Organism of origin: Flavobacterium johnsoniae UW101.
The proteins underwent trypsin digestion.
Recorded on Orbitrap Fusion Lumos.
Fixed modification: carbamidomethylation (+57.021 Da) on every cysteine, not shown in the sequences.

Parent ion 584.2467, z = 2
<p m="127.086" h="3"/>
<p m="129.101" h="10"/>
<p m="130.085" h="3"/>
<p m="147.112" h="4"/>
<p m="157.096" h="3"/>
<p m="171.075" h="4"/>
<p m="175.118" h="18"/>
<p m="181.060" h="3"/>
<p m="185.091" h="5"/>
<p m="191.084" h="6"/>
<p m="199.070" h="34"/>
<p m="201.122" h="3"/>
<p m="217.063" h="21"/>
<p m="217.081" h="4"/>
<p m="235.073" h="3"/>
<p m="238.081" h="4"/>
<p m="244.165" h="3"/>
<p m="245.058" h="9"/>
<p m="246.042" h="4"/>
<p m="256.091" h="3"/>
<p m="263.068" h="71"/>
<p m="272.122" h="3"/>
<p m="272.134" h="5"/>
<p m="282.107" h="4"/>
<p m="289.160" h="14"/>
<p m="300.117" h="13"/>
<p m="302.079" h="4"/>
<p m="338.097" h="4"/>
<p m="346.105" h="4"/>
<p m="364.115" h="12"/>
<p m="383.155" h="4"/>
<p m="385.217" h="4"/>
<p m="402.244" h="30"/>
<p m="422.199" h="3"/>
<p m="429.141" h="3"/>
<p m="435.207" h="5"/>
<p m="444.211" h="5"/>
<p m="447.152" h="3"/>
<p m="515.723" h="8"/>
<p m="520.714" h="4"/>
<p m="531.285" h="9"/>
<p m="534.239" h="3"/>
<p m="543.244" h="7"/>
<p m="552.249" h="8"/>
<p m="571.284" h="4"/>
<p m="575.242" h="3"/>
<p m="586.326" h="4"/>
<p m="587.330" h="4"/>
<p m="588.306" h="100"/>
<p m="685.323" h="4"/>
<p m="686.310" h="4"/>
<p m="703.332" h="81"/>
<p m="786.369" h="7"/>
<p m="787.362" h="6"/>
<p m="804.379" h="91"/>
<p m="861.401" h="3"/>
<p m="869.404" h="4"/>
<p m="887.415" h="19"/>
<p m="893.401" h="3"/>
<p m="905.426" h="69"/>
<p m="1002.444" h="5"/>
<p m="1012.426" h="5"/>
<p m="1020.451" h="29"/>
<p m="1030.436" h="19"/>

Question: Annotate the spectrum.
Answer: 175.12 y1+; 289.16 y2+; 402.24 y3+; 531.29 y4+; 588.31 y5+; 703.33 y6+; 804.38 y7+; 905.43 y8+; 1020.45 y9+; 263.07 b2+; 364.12 b3+; 272.13 y2-NH3+; 385.22 y3-NH3+; 571.28 y5-NH3+; 685.32 y6-H2O+; 686.31 y6-NH3+; 786.37 y7-H2O+; 887.42 y8-H2O+; 444.21 y8-H2O++; 1002.44 y9-H2O+; 199.07 b2-CH4SO+; 245.06 b2-H2O+; 300.12 b3-CH4SO+; 346.11 b3-H2O+; 447.15 b4-H2O+; 235.07 a2+; 552.25 precursor-CH4SO++; 575.24 precursor-H2O++; 217.08 internal-DT

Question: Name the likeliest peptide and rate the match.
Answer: M(+15.99)DTTDGELNR, confident, 99%

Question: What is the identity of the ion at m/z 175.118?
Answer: The peak at m/z 175.118 is y1+: the last residue (R), charge 1+.